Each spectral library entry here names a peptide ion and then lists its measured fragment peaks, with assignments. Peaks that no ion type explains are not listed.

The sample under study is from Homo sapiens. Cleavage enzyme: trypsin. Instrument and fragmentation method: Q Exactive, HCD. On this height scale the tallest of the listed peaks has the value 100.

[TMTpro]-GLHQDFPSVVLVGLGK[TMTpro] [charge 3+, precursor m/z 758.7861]
101.071=30 [Imm-Q] 110.072=32 [Imm-H] 120.081=35 [Imm-F]
284.160=13 [int PSV] 305.214=53 [whole tag] 370.722=18 [b4(2+)]
428.236=89 [b5(2+)] 451.320=100 [y1] 475.320=19 [b2]
501.770=67 [b6(2+)] 508.341=52 [y2] 550.296=22 [b7(2+)]
584.807=41 [b8-18(2+)] 593.811=20 [b8(2+)] 612.378=23 [b3]
634.338=18 [b9-18(2+)] 678.448=49 [y4] 692.881=15 [b10(2+)]
777.515=17 [y5] 855.464=21 [b5] 1002.532=18 [b6]
Confidence: 98%

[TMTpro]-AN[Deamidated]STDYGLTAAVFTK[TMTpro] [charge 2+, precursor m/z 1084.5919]
120.081=6 [Imm-F] 136.076=14 [Imm-Y] 173.092=5 [int TA]
244.129=5 [int TAA] 305.214=38 [whole tag] 348.256=15 [a1]
376.251=45 [b1] 451.320=67 [y1] 491.279=68 [b2]
550.314=5 [a3] 552.368=59 [y2] 578.310=19 [b3]
651.364=6 [a4] 679.358=17 [b4] 681.426=6 [y3-18]
699.436=74 [y3] 776.372=6 [b5-18] 794.385=100 [b5]
798.504=32 [y4] 869.541=23 [y5] 929.454=8 [a6]
940.579=17 [y6] 957.449=33 [b6] 1014.469=55 [b7]
1041.626=16 [y7] 1099.561=13 [a8] 1127.552=34 [b8]
1210.592=12 [b9-18] 1211.571=7 [b9-17] 1228.603=18 [b9]
1281.627=13 [b10-18] 1299.642=16 [b10] 1370.677=27 [b11]
1469.743=15 [b12]
Confidence: 99%

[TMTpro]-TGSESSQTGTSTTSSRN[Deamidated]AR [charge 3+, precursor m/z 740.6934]
101.071=5 [Imm-Q] 158.092=3 [y1-17] 175.119=18 [y1]
229.130=3 [y2-17] 246.156=100 [y2] 343.172=4 [y3-18]
361.182=12 [y3] 406.264=5 [b1] 550.316=4 [b3]
675.322=3 [y13-18(2+)] 679.356=10 [b4] 766.391=6 [b5]
771.354=3 [y15(2+)] 775.368=3 [y7-17] 835.414=4 [b6-18]
853.419=7 [b6] 981.472=4 [b7] 987.960=17 [b17(2+)]
Confidence: 99%

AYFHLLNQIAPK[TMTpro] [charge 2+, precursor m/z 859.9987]
101.071=2 [Imm-Q] 110.072=92 [Imm-H] 120.081=11 [Imm-F]
136.076=6 [Imm-Y] 207.113=7 [a2] 223.155=13 [int HL-28]
228.134=2 [int LN] 235.108=10 [b2] 243.109=8 [int NQ]
251.150=17 [int HL] 257.139=16 [int FH-28] 285.134=19 [int FH]
305.214=8 [whole tag] 356.192=8 [int LNQ] 364.234=3 [int HLL]
382.176=3 [b3] 398.219=14 [int FHL] 448.197=5 [int YFH]
451.319=25 [y1] 478.277=4 [int HLLN] 491.240=31 [a4]
519.235=44 [b4] 548.372=100 [y2] 561.280=3 [int YFHL]
601.400=3 [y3-18] 604.323=23 [a5] 619.409=32 [y3]
632.319=34 [b5] 717.408=3 [a6] 732.493=6 [y4]
745.402=12 [b6] 843.523=3 [y5-17] 970.476=3 [b8-17]
974.595=3 [y6] 987.505=8 [b8] 1087.681=3 [y7]
1100.587=3 [b9] 1171.630=2 [b10]
Confidence: 99%

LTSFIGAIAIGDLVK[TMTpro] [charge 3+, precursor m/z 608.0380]
120.081=46 [Imm-F] 157.134=10 [int AI-28] 171.113=4 [int IG]
185.128=9 [int AI] 187.144=8 [a2] 197.129=7 [b2-18]
207.113=5 [int SF-28] 215.139=8 [b2] 233.165=18 [int FI-28]
235.108=5 [int SF] 242.150=12 [int IGA] 261.160=8 [int FI]
284.159=7 [b3-18] 286.140=12 [int IGD] 305.214=9 [whole tag]
313.187=8 [int GAIA] 318.145=5 [int TSF-18] 328.186=11 [int DLV]
336.155=5 [int TSF] 355.234=3 [int IGAI] 357.177=6 [int AIGD]
389.219=3 [int FIGA] 421.245=4 [a4] 431.229=5 [b4-18]
449.239=4 [b4] 451.320=100 [y1] 550.389=47 [y2]
663.471=6 [y3] 672.375=6 [b7-18] 690.382=8 [b7]
778.499=3 [y4] 835.520=10 [y5]
Confidence: 98%

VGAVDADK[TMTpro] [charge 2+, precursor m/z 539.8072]
143.118=30 [int AV-28] 157.097=100 [b2] 159.076=8 [int DA-28]
171.113=11 [int AV] 187.071=6 [int DA] 187.108=7 [int VD-28]
200.139=7 [a3] 215.103=18 [int VD] 228.134=92 [b3]
286.139=10 [int AVD] 299.208=14 [a4] 302.098=2 [int DAD]
305.214=10 [whole tag] 327.202=1 [b4] 343.161=10 [int GAVD]
424.218=1 [b5-18] 451.320=51 [y1] 548.336=2 [y2-18]
566.347=43 [y2] 637.384=42 [y3] 734.400=4 [y4-18]
752.411=52 [y4] 851.479=5 [y5]
Confidence: 99%